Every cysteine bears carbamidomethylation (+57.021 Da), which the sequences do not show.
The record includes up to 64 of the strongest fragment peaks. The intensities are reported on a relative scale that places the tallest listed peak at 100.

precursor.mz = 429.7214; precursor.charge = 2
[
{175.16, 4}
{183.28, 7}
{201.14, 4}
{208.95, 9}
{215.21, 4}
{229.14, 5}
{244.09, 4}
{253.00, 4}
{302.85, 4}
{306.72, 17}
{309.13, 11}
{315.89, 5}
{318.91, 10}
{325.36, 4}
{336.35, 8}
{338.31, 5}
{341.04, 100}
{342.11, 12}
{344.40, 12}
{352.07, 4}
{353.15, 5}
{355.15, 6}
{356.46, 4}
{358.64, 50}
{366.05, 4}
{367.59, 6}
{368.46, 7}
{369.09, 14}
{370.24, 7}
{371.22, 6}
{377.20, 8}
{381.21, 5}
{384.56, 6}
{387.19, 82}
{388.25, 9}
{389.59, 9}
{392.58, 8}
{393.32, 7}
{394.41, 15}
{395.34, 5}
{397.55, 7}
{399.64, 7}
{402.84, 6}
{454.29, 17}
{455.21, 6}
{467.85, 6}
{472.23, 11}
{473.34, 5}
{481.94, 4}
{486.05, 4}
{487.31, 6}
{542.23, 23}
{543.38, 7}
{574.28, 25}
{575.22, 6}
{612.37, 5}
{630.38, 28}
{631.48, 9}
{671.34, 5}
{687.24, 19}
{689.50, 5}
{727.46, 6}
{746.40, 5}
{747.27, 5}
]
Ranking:
1. KEENNPK (0.55)
Annotation: 244.09 y2 | 472.23 y4 | 387.19 b3 | 369.09 b3-H2O | 388.25 b3 13C

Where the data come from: The analysed material came from Homo sapiens. Sample conditions: strain: HEK293T; material: cells; treatment: empty vector control; extract: FLAG-HA affinity purification. The digest was prepared with trypsin. Acquired on LTQ Orbitrap. Fragments were measured at unit resolution, so match them within 0.5 m/z.